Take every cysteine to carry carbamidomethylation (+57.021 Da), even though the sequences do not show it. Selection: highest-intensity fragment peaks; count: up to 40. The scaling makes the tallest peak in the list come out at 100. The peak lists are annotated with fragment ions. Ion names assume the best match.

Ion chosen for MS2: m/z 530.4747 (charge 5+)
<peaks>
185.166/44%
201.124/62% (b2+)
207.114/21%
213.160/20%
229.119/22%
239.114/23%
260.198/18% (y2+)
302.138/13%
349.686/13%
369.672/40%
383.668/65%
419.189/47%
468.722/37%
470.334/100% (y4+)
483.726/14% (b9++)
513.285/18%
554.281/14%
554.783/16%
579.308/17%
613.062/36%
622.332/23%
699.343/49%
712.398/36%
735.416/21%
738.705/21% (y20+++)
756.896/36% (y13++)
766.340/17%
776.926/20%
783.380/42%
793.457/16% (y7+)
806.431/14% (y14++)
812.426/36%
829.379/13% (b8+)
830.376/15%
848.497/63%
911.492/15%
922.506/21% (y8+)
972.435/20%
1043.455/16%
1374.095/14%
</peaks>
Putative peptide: TVAYHEAGHAVAGWYLEHADPLLK
Assignment confidence: 90%
Alternatives: none close
Molecular formula: C123H178N32O34
Intensity explained: 27%
Cleavages seen: 10 of 23
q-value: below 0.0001
From protein: Mitochondrial inner membrane m-AAA protease component AFG3L2 (Afg3l2, Q8JZQ2)
Protein positions: 569-592

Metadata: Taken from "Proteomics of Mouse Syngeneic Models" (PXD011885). This one is from Mus musculus. Experimental condition: strain: EL4; tumor type: T cell lymphoma; extract: membrane-enriched fraction. Enzyme: trypsin. MS/MS on Q Exactive, fragmentation by HCD.